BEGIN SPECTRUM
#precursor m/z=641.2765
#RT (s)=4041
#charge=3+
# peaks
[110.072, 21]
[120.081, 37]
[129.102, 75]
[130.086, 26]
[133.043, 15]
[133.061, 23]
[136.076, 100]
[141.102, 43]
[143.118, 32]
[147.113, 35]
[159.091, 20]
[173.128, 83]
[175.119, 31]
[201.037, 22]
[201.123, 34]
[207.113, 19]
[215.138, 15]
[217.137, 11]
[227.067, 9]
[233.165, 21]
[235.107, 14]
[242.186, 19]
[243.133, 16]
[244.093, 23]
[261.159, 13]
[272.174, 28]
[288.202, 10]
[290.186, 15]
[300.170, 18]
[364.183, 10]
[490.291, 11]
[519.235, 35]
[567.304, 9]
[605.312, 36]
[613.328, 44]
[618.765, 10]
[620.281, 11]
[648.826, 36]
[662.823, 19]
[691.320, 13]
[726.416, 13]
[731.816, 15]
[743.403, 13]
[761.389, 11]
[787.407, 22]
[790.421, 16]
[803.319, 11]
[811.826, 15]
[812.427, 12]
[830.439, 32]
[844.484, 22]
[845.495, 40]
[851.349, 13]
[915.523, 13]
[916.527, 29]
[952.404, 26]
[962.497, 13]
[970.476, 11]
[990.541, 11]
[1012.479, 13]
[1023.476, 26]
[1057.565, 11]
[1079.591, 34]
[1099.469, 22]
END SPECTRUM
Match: IWC[Carbamidomethyl]PEHFTC[Carbamidomethyl]ATPSC[Carbamidomethyl]R - 0.99
Modifications: carbamidomethylation on C3, carbamidomethylation on C9 and carbamidomethylation on C14; Mass error: +0.4 ppm; Share of listed intensity explained: 23%; Bond coverage: 10 of 14; Species: Tenebrio molitor; Residues the ladder does not order: I1-W2, P4-E5, P12-C14
Assigned peaks:
- 110.072: immonium H
- 120.081: immonium F
- 133.043: immonium C(cam)
- 159.091: immonium W
- 175.119: y1
- 272.174: a2
- 300.170: b2
- 519.235: y4
- 618.765: y10²⁺
- 620.281: y5
- 691.320: y6
- 731.816: y12²⁺
- 803.319: y13-NH3²⁺
- 811.826: y13²⁺
- 851.349: y7
- 952.404: y8
- 1099.469: y9

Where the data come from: The material is from Tenebrio molitor. Experimental condition: material: ovary; time: 1 days post-eclosion. Digestion enzyme: trypsin. MS2 spectra: HCD, acquired on Q Exactive HF.